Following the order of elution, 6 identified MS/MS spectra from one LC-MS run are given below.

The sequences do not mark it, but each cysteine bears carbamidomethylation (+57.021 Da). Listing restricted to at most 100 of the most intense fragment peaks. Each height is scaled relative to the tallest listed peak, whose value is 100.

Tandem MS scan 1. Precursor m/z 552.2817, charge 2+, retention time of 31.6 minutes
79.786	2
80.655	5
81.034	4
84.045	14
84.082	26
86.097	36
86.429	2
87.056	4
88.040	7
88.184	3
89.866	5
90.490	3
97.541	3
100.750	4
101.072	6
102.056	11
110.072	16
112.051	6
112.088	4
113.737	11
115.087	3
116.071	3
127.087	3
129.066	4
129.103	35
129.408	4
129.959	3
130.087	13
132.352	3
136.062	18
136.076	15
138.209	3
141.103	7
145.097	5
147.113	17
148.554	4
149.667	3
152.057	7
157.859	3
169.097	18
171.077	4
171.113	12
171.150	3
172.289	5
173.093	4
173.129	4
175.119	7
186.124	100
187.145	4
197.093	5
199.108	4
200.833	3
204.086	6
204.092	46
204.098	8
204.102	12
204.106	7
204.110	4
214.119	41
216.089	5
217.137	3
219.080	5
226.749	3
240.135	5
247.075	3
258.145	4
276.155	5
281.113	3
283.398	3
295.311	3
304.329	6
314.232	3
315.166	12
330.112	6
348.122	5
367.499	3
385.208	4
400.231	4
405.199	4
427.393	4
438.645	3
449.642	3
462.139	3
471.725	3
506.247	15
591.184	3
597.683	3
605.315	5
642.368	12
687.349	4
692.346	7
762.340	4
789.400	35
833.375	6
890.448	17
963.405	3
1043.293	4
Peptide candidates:
1. NVTPSVTEEK - 0.99
Precursor mass error: -1.6 ppm
Fragment annotation:
| m/z | ion |
|---|---|
| 84.045 | immonium E-H2O |
| 84.082 | immonium K-NH3 |
| 87.056 | a1 |
| 102.056 | immonium E |
| 129.103 | y1-H2O |
| 130.087 | y1-NH3 |
| 147.113 | y1 |
| 186.124 | a2 |
| 197.093 | b2-NH3 |
| 214.119 | b2 |
| 258.145 | y2-H2O |
| 276.155 | y2 |
| 315.166 | b3 |
| 385.208 | VTPS internal |
| 405.199 | y3 |
| 506.247 | y4 |
| 605.315 | y5 |
| 692.346 | y6 |
| 789.400 | y7 |
| 890.448 | y8 |

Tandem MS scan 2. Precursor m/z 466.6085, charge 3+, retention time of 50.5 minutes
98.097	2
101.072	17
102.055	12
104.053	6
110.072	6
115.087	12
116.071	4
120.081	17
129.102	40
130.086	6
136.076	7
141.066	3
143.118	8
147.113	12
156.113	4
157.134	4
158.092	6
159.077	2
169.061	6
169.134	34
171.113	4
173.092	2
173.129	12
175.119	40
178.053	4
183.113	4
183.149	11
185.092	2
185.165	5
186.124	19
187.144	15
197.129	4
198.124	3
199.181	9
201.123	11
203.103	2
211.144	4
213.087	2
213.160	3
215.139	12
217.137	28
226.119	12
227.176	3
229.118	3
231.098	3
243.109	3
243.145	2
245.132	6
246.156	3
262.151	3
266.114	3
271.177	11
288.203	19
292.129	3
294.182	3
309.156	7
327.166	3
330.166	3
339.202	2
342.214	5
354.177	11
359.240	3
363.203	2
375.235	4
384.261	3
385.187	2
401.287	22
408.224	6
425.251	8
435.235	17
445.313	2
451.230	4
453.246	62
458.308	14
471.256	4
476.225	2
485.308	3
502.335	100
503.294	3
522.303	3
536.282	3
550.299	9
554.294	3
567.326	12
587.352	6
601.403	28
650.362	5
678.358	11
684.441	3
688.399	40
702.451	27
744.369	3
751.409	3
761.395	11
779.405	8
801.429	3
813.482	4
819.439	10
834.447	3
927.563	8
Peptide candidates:
1. EGGKVPQTVTLIR - 0.99
Precursor mass error: -0.1 ppm
Fragment annotation:
| m/z | ion |
|---|---|
| 101.072 | immonium Q |
| 102.055 | a1 |
| 158.092 | y1-NH3 |
| 159.077 | a2 |
| 169.061 | b2-H2O |
| 169.134 | VP-CO internal |
| 173.129 | TV-CO internal |
| 175.119 | y1 |
| 183.113 | TV-H2O internal |
| 186.124 | GK internal |
| 187.144 | TL-CO internal |
| 197.129 | VP internal |
| 198.124 | PQ-CO internal |
| 199.181 | LI-CO internal |
| 201.123 | TV internal |
| 215.139 | TL internal |
| 226.119 | PQ internal |
| 227.176 | LI internal |
| 243.145 | GGK internal |
| 271.177 | y2-NH3 |
| 288.203 | y2 |
| 309.156 | PQT-H2O internal |
| 327.166 | PQT internal |
| 342.214 | GGKV internal |
| 354.177 | b4-H2O |
| 384.261 | y3-NH3 |
| 401.287 | y3 |
| 453.246 | b5-H2O |
| 471.256 | b5 |
| 485.308 | y4-NH3 |
| 502.335 | y4 |
| 550.299 | b6-H2O |
| 601.403 | y5 |
| 678.358 | b7-H2O |
| 684.441 | y6-H2O |
| 702.451 | y6 |
| 779.405 | b8-H2O |
| 813.482 | y7-NH3 |
| 927.563 | y8 |

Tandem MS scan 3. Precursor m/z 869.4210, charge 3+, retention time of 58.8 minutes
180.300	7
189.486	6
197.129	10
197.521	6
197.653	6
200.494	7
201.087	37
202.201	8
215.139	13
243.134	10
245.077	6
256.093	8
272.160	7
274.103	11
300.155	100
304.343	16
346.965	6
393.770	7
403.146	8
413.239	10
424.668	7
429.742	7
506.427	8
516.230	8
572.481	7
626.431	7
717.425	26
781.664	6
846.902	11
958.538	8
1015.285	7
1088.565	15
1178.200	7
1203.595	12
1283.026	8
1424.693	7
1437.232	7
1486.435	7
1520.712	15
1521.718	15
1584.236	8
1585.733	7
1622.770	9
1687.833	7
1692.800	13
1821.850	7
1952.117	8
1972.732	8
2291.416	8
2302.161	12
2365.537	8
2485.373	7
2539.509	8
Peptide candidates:
1. VAELDSAVEATSTEDQQDTEALRK - 0.90
Precursor mass error: +2.2 ppm
Fragment annotation:
| m/z | ion |
|---|---|
| 256.093 | DSA-H2O internal |
| 272.160 | a3 |
| 274.103 | DSA internal |
| 300.155 | b3 |
| 413.239 | b4 |
| 717.425 | y6 |
| 846.902 | y15 2+ |
| 1088.565 | y9 |
| 1203.595 | y10 |
| 1520.712 | y13 |
| 1521.718 | y13 13C |
| 1692.800 | y15 |
| 1821.850 | y16 |

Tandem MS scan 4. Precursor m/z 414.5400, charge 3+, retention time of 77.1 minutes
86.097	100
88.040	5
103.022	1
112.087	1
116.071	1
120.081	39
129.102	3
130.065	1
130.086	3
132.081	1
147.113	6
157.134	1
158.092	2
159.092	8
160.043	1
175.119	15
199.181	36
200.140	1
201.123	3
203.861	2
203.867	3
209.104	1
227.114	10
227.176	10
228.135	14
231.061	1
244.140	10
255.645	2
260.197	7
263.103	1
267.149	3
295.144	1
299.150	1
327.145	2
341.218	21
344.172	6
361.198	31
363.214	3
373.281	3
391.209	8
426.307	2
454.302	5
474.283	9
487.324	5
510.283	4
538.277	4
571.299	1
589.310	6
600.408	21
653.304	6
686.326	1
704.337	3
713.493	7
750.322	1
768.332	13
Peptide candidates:
1. SRFFDDLWR - 0.99
Precursor mass error: -0.6 ppm
Fragment annotation:
| m/z | ion |
|---|---|
| 86.097 | immonium L/I |
| 88.040 | immonium D |
| 112.087 | immonium R-NH3 |
| 120.081 | immonium F |
| 158.092 | y1-NH3 |
| 159.092 | immonium W |
| 175.119 | y1 |
| 227.114 | b2-NH3 |
| 231.061 | DD internal |
| 244.140 | b2 |
| 263.103 | FD internal |
| 267.149 | FF-CO internal |
| 295.144 | FF internal |
| 344.172 | y2-NH3 |
| 361.198 | y2 |
| 363.214 | a3 |
| 391.209 | b3 |
| 474.283 | y3 |
| 510.283 | a4 |
| 538.277 | b4 |
| 571.299 | y4-H2O |
| 589.310 | y4 |
| 653.304 | b5 |
| 686.326 | y5-H2O |
| 704.337 | y5 |
| 750.322 | b6-H2O |
| 768.332 | b6 |

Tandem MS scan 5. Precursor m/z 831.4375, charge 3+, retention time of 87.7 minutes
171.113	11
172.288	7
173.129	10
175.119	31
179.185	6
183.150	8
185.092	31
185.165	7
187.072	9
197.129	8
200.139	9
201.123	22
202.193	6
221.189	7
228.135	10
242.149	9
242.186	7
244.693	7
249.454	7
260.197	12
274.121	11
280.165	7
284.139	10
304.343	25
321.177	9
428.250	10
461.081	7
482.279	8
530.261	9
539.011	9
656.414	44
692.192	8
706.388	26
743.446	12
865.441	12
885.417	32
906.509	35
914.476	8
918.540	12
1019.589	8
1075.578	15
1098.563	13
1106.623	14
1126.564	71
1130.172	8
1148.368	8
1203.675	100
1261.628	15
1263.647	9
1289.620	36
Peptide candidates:
1. SRGELNNNLGAYPSIYSPWIIK - 0.90
Precursor mass error: +1.9 ppm
Fragment annotation:
| m/z | ion |
|---|---|
| 171.113 | LG internal |
| 173.129 | SI-CO internal |
| 185.092 | PS internal |
| 187.072 | GE internal |
| 200.139 | LN-CO internal |
| 201.123 | SI internal |
| 228.135 | LN internal |
| 242.149 | LGA internal |
| 242.186 | y2-H2O |
| 260.197 | y2 |
| 284.139 | b3-NH3 |
| 656.414 | y5 |
| 743.446 | y6 |
| 885.417 | b8 |
| 906.509 | y7 |
| 1019.589 | y8 |
| 1098.563 | a11 |
| 1106.623 | y9 |
| 1126.564 | b11 |
| 1203.675 | y10 |
| 1261.628 | a12 |
| 1289.620 | b12 |

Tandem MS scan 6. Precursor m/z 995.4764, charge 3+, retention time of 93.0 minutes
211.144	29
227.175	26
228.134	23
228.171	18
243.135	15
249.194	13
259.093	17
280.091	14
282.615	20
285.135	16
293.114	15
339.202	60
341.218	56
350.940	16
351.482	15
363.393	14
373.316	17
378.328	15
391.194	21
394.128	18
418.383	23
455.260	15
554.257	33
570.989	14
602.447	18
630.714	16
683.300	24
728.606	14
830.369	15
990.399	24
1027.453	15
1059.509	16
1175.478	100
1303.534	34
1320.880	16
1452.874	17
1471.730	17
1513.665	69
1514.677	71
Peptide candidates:
1. ILNINLGQEEEFAPLQGQCFEYTDR - 0.90
Precursor mass error: +1.7 ppm
Fragment annotation:
| m/z | ion |
|---|---|
| 211.144 | PL internal |
| 227.175 | b2 |
| 228.134 | LN internal |
| 259.093 | EE internal |
| 293.114 | EY internal |
| 339.202 | PLQ internal |
| 341.218 | b3 |
| 391.194 | y3 |
| 455.260 | LNIN internal |
| 554.257 | y4 |
| 683.300 | y5 |
| 830.369 | y6 |
| 990.399 | y7 |
| 1175.478 | y9 |
| 1303.534 | y10 |
| 1471.730 | b13 |
| 1513.665 | y12 |
| 1514.677 | y12 13C |

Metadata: Digest: trypsin. Measurements were performed with Q Exactive as the instrument.